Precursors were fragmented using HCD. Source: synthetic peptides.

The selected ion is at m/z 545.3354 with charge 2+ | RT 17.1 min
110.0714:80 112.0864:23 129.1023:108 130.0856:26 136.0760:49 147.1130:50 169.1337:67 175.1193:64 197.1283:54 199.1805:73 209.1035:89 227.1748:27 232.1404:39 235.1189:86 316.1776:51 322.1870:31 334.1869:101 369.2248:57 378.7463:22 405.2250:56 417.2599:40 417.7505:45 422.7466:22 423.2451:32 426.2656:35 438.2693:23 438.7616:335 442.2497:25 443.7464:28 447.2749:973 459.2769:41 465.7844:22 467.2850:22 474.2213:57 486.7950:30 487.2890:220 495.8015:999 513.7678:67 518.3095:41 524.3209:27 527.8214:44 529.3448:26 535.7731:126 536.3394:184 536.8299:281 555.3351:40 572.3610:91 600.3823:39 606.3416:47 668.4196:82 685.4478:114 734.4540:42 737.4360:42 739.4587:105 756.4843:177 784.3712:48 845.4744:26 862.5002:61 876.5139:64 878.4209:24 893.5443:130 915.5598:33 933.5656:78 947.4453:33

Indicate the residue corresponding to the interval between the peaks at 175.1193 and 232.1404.
gap=57.0211; residue=glycine (G); residue mass=57.0215

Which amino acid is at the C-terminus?
Residue: arginine (R).

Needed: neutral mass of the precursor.
First m/z − 1.00728, then × 2: 1088.656 Da.

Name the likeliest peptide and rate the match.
{"VPHAILARGR": "99%"}

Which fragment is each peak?
imm. H 110.0714 | imm. R-NH3 112.0864 | a2 169.1337 | y1 175.1193 | b2 197.1283 | IL-CO internal 199.1805 | HA internal 209.1035 | IL internal 227.1748 | y2 232.1404 | PH internal 235.1189 | b3-H2O 316.1776 | HAI internal 322.1870 | b3 334.1869 | y7++ 378.7463 | b4 405.2250 | y8-NH3++ 438.7616 | y4-NH3 442.2497 | y8++ 447.2749 | y4 459.2769 | y9-NH3++ 487.2890 | y9++ 495.8015 | b5 518.3095 | y5-NH3 555.3351 | y5 572.3610 | y6-NH3 668.4196 | y6 685.4478 | y7-NH3 739.4587 | y7 756.4843 | y8-NH3 876.5139 | y8 893.5443 | b9 915.5598

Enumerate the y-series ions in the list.
y1, y2, y4, y5, y6, y7, y8 and y9.

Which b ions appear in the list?
b2, b3, b4, b5 and b9.